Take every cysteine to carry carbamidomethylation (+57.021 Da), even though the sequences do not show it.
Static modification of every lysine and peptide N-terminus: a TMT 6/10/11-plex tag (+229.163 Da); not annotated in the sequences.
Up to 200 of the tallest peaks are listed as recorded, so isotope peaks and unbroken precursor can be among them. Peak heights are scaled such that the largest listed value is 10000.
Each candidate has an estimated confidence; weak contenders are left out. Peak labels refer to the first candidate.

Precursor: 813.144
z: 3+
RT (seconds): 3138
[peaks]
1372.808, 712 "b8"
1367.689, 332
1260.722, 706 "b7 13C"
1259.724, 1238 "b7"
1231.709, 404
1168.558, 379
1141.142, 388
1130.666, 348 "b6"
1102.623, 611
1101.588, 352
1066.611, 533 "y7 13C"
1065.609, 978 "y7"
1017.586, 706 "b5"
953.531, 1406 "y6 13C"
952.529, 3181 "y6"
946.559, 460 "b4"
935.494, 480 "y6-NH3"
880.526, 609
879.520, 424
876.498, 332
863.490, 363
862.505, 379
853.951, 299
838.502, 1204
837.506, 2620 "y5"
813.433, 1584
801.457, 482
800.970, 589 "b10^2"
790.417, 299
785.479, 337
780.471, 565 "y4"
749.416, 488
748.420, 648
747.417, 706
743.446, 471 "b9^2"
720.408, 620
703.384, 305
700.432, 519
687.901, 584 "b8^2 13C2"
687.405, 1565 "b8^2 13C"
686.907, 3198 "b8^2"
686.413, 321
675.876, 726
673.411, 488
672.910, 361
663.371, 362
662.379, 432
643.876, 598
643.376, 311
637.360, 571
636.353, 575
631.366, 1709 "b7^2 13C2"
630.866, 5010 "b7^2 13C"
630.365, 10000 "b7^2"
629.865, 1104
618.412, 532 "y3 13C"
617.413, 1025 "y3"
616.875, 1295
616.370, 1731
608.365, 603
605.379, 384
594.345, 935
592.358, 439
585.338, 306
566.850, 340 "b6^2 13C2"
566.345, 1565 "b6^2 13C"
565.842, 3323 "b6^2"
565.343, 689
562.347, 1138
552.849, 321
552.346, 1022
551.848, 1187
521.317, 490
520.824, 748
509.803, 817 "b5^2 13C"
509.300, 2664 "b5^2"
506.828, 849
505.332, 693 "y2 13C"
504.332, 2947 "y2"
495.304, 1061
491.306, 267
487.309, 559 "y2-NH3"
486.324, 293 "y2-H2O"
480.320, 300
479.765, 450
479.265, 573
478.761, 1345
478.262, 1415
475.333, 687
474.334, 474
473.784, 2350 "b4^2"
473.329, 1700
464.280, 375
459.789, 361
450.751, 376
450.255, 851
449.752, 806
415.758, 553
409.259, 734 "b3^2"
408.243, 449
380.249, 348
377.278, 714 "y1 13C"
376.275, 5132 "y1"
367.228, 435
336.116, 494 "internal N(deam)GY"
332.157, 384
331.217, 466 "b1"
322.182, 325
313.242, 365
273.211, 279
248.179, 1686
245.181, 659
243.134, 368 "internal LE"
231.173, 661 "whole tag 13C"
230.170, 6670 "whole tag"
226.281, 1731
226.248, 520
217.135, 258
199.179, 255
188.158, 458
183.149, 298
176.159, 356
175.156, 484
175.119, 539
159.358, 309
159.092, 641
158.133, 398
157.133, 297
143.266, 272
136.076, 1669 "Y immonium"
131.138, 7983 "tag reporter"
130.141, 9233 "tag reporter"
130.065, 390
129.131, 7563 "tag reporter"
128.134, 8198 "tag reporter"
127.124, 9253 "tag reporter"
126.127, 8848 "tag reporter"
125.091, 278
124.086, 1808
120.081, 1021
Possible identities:
- TKEEALELIN(deam)GYIQK (confidence 0.99)
Molecular formula: C102[13C]12H188N21[15N]3O33; Precursor neutral mass: 2436.410 Da; Order taken from the database: K2-E3

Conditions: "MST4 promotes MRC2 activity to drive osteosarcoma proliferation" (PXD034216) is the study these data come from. Origin (species): Homo sapiens. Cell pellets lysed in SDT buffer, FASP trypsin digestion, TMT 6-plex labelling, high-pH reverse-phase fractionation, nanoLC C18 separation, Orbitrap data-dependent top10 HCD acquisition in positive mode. Recorded for this sample: strain: SaOS-2; material: osteosarcoma cells; tmt mix: MST4 overexpression and empty vector control, three replicates each. The digestion used trypsin. Setup: Orbitrap Fusion, HCD.